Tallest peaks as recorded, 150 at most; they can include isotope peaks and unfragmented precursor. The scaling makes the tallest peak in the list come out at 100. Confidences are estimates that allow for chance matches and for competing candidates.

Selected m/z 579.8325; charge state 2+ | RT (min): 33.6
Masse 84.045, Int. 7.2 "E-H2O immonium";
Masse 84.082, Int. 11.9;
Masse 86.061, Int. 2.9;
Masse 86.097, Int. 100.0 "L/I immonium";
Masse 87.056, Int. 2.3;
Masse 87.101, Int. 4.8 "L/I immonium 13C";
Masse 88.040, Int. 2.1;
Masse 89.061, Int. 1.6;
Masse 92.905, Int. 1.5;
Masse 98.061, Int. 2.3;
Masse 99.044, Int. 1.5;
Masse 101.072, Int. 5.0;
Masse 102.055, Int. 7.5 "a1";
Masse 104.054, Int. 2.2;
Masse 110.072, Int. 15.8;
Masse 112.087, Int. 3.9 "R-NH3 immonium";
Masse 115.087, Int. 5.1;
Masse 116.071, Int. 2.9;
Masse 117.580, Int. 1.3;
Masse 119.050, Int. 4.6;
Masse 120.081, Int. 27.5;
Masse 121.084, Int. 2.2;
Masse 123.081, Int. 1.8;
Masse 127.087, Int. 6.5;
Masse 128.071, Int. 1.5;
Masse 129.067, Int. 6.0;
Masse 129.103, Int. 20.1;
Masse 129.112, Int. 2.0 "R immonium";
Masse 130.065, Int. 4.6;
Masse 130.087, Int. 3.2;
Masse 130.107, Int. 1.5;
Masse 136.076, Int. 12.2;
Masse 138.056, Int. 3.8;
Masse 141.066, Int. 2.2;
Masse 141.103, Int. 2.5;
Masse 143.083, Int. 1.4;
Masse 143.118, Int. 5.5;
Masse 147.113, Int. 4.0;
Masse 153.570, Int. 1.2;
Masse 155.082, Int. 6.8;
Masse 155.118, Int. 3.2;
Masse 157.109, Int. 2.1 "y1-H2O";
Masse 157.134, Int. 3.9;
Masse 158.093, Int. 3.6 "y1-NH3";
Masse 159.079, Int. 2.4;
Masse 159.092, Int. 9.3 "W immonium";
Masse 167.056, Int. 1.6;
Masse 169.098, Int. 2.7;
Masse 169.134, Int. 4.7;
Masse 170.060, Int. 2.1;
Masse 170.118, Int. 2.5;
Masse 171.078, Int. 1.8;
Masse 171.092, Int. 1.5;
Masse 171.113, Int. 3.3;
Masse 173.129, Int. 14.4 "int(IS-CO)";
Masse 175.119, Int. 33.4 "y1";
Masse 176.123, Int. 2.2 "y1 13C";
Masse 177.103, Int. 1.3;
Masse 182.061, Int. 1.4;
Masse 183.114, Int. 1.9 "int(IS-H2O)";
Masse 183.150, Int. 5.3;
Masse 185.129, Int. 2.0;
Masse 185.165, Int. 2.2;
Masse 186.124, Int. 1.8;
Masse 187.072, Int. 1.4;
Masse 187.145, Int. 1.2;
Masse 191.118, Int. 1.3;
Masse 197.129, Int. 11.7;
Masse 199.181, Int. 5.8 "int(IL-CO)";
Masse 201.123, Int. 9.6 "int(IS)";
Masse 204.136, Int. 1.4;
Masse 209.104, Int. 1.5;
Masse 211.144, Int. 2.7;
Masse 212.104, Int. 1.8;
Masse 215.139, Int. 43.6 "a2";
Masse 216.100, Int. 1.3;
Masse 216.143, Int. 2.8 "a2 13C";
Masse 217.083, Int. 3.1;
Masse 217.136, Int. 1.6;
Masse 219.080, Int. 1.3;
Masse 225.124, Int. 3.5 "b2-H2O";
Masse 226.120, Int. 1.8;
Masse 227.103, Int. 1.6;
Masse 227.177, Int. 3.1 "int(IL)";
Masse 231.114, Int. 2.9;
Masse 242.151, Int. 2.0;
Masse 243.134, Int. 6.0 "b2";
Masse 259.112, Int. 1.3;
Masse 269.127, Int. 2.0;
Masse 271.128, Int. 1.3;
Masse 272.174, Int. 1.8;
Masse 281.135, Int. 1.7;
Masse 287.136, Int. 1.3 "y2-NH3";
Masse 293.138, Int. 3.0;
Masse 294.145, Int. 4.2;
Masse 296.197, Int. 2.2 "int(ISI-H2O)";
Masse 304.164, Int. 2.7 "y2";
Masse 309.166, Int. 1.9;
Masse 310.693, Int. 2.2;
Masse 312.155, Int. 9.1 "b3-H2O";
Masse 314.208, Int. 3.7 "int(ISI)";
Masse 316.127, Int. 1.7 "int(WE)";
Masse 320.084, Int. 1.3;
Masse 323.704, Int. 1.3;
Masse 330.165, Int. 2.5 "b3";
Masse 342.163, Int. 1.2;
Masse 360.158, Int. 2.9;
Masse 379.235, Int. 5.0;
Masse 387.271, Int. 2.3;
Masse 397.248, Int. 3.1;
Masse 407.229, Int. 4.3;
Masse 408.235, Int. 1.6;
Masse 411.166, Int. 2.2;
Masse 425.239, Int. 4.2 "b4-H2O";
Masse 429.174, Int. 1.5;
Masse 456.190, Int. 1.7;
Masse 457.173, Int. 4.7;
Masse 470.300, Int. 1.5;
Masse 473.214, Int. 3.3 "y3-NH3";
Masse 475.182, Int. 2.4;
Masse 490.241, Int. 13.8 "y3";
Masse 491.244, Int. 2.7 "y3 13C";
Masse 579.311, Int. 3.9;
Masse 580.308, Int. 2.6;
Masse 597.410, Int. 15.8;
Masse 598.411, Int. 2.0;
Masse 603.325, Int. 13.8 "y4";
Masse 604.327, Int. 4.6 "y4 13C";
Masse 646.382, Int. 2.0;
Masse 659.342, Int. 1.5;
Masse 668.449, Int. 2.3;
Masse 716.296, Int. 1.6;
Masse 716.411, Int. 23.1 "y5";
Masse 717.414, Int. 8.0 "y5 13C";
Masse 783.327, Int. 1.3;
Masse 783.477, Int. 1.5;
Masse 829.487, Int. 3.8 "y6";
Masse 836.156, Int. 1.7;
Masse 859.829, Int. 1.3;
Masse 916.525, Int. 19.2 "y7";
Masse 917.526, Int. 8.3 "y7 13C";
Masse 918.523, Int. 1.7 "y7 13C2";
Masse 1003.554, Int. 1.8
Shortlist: {"EISILIWER": 0.99}
Intensity explained: 53%
Cleavages seen: 7 of 8
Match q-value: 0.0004
Organism: Nitrospira moscoviensis
Probable co-eluting peptide: QFTDAPILVR, 2+, precursor 580.33. Ions: 387.271 y3, 597.410 y5, 668.449 y6, 783.477 y7

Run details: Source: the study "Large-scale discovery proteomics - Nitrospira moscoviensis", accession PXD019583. The sample derives from Nitrospira moscoviensis. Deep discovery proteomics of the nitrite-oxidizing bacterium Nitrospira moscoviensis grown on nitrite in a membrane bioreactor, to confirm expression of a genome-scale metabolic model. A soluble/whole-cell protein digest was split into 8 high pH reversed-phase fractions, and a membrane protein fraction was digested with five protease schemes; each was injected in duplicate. Conditions of this sample: strain: M-1; genome: NZ_CP011801.1; material: cells; medium: NOB mineral salts medium with nitrite; setting: membrane bioreactor, steady state; extract: membrane protein fraction (DDM solubilised). The digest was prepared with trypsin. Measured on Q Exactive.